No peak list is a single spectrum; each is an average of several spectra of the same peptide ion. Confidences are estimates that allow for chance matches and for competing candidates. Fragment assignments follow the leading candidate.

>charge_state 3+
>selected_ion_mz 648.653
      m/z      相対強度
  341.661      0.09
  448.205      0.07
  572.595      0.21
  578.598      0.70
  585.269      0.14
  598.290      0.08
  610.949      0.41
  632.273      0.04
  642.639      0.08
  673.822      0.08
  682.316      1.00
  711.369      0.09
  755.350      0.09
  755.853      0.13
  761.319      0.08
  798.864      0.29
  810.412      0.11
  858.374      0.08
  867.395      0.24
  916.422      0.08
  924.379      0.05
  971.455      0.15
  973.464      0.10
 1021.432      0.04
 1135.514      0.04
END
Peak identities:
- 341.661: y6^2
- 448.205: y4
- 578.598: y14^3
- 585.269: y5
- 598.290: b5
- 610.949: y15^3
- 642.639: precursor-H2O^3
- 673.822: y11^2
- 682.316: y6
- 711.369: b6
- 755.350: y12^2
- 755.853: y12^2 M+1
- 798.864: y13^2
- 810.412: y7
- 858.374: y14-H2O^2
- 867.395: y14^2
- 971.455: b8
- 973.464: y8
Best match: LPHSYLMEYKPHDASR
Certainty: 0.99
Lower-ranked matches: n/a
Elemental formula: C87H130N24O25S; Theoretical neutral mass: 1942.9360 Da; Bond coverage: 11 of 15; Order not shown by the fragments: M7-E8, D13-R16

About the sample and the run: The sample analysed here came from Zea mays. The experiment used CID for fragmentation.